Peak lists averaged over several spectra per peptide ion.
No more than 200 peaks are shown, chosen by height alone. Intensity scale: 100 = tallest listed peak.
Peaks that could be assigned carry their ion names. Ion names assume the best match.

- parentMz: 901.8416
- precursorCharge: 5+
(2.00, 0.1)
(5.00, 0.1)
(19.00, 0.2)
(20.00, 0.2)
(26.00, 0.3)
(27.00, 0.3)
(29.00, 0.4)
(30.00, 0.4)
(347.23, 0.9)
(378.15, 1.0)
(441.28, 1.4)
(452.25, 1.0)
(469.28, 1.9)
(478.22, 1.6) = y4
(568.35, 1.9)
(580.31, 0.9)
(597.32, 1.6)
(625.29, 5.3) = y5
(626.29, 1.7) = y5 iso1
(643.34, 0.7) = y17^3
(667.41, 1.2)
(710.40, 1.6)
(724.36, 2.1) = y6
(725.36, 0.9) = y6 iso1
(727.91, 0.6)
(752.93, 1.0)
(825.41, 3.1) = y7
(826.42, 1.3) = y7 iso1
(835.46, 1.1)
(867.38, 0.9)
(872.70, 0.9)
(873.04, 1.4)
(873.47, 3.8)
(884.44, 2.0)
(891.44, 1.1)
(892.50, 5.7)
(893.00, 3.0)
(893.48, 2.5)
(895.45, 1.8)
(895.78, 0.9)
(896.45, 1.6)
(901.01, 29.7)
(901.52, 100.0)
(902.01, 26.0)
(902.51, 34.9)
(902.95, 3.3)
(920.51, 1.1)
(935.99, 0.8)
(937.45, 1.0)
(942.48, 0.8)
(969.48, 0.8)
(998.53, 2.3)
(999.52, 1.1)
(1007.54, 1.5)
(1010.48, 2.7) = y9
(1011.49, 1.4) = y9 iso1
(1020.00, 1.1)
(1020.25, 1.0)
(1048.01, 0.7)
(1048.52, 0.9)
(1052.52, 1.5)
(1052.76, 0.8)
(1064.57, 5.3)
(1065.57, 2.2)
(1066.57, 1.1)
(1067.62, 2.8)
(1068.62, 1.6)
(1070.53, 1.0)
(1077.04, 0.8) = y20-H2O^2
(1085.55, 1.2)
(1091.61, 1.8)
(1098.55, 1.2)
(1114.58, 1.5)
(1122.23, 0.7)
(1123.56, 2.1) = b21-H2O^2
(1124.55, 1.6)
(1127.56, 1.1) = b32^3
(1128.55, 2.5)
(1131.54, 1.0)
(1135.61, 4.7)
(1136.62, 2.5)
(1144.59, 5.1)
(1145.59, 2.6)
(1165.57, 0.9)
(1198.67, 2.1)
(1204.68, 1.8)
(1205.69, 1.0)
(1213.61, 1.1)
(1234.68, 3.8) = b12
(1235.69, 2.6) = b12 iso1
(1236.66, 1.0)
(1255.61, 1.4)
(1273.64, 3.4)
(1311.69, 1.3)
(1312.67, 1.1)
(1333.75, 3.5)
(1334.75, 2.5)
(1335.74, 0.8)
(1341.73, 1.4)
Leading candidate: EAVESVLAQHGLADC[Carbamidomethyl]VHYVGQAVSGDRFVITAN[Deamidated]GQTVFSESR
Reliability: toss-up
Other possibilities: EAVESVLAQ[Deamidated]HGLADC[Carbamidomethyl]VHYVGQAVSGDRFVITANGQTVFSESR (long shot)
The peaks do not settle the modification site.

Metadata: Derived from Escherichia coli. Fragmentation was done with HCD.